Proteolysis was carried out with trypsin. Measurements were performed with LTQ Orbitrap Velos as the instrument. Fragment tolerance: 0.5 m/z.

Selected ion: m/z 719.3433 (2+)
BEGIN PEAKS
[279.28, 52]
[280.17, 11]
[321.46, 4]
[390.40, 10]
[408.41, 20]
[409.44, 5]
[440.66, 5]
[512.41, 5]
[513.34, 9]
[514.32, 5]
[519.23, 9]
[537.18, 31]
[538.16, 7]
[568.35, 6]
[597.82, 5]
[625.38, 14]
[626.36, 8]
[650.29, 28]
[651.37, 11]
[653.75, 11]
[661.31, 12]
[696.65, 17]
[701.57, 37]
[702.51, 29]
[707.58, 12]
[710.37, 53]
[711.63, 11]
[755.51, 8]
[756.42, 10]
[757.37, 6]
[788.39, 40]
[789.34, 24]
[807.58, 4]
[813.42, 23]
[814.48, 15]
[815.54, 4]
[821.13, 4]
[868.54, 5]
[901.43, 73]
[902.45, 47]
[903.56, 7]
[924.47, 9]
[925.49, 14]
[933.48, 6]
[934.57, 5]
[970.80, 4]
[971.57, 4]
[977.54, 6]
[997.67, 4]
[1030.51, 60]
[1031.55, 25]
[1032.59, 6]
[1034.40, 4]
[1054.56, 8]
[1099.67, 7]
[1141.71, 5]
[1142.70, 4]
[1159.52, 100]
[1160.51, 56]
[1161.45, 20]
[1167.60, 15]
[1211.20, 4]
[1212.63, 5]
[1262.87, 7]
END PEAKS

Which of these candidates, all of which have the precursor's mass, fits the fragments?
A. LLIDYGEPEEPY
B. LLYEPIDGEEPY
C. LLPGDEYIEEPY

C, peptide LLPGDEYIEEPY. Matched fragment ions of the b and y series: 7 for A, 9 for B and 11 for C.

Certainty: firm
Fragment matches: y2 at 279.28, y4 at 537.18, y5 at 650.29, y6 at 813.42, b6 at 625.38, b7 at 788.39, b8 at 901.43, b9 at 1030.51, b10 at 1159.52, y4-H2O at 519.23, y7-H2O at 924.47, prec-H2O++ at 710.37, y4 isotope at 538.16, y5 isotope at 651.37, b7 isotope at 789.34, y6 isotope at 814.48, b8 isotope at 902.45, b9 isotope at 1031.55, b10 isotope at 1160.51